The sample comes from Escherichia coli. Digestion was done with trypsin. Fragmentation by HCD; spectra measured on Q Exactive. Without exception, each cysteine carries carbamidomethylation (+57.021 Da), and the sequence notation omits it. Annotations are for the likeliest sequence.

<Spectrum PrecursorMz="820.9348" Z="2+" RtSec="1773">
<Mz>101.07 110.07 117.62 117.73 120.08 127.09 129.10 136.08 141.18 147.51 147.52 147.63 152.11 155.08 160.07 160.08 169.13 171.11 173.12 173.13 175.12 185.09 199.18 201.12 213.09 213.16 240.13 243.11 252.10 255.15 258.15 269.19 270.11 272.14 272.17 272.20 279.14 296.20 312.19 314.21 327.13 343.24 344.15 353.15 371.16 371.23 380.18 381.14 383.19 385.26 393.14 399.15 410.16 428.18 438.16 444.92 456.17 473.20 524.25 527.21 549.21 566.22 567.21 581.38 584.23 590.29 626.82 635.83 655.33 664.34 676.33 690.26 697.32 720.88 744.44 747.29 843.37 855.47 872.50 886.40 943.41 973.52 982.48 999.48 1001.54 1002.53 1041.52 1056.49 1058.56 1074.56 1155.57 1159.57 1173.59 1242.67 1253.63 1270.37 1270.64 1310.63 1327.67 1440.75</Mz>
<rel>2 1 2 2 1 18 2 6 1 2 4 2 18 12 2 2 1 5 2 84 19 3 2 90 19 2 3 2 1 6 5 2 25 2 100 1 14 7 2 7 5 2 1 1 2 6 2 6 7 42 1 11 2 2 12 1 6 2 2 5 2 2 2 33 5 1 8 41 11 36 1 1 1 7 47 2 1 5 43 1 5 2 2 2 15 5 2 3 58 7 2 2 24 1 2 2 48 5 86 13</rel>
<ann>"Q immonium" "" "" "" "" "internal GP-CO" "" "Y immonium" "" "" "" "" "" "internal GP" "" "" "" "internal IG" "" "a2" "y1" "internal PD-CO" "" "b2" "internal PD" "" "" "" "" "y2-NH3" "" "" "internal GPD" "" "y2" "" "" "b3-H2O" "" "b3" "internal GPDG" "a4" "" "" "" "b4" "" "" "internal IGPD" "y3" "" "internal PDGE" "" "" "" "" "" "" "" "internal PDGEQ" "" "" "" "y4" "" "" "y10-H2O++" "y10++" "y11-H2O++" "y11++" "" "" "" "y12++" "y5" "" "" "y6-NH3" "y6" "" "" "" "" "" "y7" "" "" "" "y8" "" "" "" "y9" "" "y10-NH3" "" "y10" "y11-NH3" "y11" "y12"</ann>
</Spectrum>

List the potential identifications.
SLIGPDGEQYK[Crotonyl]LPR
Probability: 99%

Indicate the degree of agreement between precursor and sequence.
From the calculated m/z, 820.9358, an error of -1.2 ppm follows.

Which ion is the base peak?
The peak at m/z 272.17 is assigned to y2, which represents the last 2 residues (PR), charge 1+.

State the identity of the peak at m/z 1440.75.
Peak m/z 1440.75 -> y12: the last 12 residues (IGPDGEQYKLPR), charge 1+.

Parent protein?
Aerobic respiration control protein ArcA (arcA, P0A9Q3), residues 150 to 163.